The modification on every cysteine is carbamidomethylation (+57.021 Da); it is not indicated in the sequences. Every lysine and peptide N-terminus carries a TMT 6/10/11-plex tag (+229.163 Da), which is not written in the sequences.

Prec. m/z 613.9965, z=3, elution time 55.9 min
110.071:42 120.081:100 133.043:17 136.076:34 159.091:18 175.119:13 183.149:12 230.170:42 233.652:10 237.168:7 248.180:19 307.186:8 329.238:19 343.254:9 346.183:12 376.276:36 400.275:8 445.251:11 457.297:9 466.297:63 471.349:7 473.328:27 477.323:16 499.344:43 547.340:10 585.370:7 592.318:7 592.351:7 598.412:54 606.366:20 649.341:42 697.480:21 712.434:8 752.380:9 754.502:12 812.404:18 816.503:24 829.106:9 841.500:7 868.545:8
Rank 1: IGVVVGNCYGFVGNR, probability 99%
Precursor mass error: +0.7 ppm; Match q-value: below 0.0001; Protein's organism: Mus musculus; Observed mass: 1838.968 Da; Order taken from the database: G13-N14
Peak labels:
110.071 42 none
120.081 100 imm. F
133.043 17 imm. C(cam)
136.076 34 imm. Y
159.091 18 none
175.119 13 y1
183.149 12 none
230.170 42 tag ion
233.652 10 none
237.168 7 none
248.180 19 none
307.186 8 none
329.238 19 none
343.254 9 b1
346.183 12 y3
376.276 36 none
400.275 8 b2
445.251 11 y4
457.297 9 none
466.297 63 none
471.349 7 a3
473.328 27 none
477.323 16 none
499.344 43 b3
547.340 10 none
585.370 7 none
592.318 7 y5
592.351 7 none
598.412 54 b4
606.366 20 none
649.341 42 y6
697.480 21 b5
712.434 8 none
752.380 9 none
754.502 12 b6
812.404 18 y7
816.503 24 none
829.106 9 none
841.500 7 none
868.545 8 b7

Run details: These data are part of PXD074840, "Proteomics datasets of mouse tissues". The sample derives from Mus musculus. The sample: strain: C57BL/6N; sex: male and female mixed in TMT set. Protease: trypsin. The fragmentation method was HCD, and the measurements were made on Orbitrap Exploris 240.